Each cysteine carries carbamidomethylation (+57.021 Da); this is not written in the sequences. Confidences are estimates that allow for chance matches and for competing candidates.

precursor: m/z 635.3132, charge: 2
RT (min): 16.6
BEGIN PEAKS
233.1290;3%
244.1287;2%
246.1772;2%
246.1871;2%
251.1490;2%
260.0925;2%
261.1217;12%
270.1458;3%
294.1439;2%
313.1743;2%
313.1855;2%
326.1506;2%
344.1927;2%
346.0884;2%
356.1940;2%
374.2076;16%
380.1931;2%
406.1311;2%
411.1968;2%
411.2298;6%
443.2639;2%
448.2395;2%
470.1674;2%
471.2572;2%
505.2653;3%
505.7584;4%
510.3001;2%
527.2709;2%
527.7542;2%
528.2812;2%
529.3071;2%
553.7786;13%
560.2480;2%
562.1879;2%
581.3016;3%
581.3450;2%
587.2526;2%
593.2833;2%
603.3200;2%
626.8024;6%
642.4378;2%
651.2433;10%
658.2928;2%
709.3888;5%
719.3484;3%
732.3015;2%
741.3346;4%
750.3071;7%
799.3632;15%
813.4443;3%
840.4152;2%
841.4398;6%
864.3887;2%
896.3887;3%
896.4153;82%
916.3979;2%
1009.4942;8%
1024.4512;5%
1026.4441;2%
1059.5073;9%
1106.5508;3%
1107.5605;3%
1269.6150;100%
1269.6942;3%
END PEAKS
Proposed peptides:
- YPLPGMYSDVK (0.99)
Elemental formula: C59H88N12O17S | Theoretical neutral mass: 1268.6111 Da | Mass error: +0.6 ppm | Matched intensity: 71% | From protein: Phosphatidylinositol 4-kinase LSB6 (LSB6, P42951) | Residues: 302-312 | Measured neutral mass: 1268.612 Da | Residues the ladder does not order: M6-Y7, S8-D9, V10-K11
Peak labels: precursor (1269.6150), y8 (896.4153), b3 (374.2076), y7 (799.3632), y10(2+) (553.7786), b2 (261.1217), PGMYSD internal (651.2433), y9 (1009.4942), precursor-NH3(2+) (626.8024), b9 (1024.4512), y10 M+1 (1107.5605), a2 (233.1290), y10 (1106.5508), y4 (448.2395), y2 (246.1772), b5 (528.2812), b4 (471.2572), a4 (443.2639), b3-H2O (356.1940), y5-H2O (593.2833)

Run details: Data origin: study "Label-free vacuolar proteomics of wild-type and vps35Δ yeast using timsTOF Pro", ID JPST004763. Species: Saccharomyces cerevisiae. The sample: strain: BY4741; material: isolated vacuoles; genotype: vps35 deletion; time: stationary phase. Cleaved with trypsin. Acquired on timsTOF Pro.